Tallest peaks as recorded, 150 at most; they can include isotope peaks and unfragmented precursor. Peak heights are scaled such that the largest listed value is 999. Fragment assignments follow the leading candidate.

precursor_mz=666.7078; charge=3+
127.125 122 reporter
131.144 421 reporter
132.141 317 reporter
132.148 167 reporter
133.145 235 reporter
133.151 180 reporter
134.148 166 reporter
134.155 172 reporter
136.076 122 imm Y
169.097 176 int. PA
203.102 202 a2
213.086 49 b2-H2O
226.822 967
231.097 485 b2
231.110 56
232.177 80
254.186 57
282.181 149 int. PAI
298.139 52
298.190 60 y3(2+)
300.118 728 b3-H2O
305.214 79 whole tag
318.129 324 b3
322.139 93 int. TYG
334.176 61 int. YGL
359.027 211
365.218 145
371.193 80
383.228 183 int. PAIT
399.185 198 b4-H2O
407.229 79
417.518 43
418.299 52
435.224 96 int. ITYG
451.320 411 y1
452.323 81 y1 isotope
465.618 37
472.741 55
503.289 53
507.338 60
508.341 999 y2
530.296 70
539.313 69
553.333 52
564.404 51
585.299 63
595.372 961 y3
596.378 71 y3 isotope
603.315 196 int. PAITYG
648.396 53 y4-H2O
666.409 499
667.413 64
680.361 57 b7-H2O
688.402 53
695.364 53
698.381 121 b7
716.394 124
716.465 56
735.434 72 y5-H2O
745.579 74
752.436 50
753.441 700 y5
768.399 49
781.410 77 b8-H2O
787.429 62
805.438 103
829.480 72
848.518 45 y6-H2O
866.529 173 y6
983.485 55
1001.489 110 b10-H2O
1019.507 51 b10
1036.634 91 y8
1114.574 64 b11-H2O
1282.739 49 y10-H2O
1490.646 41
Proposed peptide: TESVPAITYGLLSASGK[+304.2071] 0.99
PTMs: a TMTpro tag on K17
Elemental formula: C83[13C]7H149N19[15N]2O29
Explained intensity: 71%
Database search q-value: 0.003
Observed mass: 1997.102 Da

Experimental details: Proteolysis: trypsin. The peptides were measured on Orbitrap Fusion Lumos.